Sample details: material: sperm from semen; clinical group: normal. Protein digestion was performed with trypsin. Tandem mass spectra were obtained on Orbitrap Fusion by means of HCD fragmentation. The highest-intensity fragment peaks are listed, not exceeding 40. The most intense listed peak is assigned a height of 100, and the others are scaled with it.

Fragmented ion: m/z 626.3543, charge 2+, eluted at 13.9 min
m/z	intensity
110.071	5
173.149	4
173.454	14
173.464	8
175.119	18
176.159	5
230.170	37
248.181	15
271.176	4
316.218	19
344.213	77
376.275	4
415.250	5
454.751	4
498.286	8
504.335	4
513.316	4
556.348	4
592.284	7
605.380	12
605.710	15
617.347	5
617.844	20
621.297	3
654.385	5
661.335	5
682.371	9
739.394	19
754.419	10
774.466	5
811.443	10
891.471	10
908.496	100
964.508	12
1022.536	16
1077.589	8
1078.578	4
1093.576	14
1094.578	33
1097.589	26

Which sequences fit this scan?
(tmt)-NPGPSGPQLR (high, 99%)

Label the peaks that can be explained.
y1: 175.119
y4: 513.316
y7: 754.419
y8: 811.443
y9: 908.496
y9++: 454.751
b1: 344.213
b3: 498.286
b5: 682.371
b6: 739.394
b8: 964.508
b9: 1077.589
y2-NH3: 271.176
y9-NH3: 891.471
a1: 316.218
precursor-H2O++: 617.347
precursor-NH3++: 617.844
tag ion: 230.170

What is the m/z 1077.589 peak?
The signal at m/z 1077.589 corresponds to b9, namely the first 9 residues (NPGPSGPQL), charge 1+.

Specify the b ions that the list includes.
b1, b3, b5, b6, b8 and b9.

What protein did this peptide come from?
Syntaxin-12 (STX12, Q86Y82), residues 11 to 20.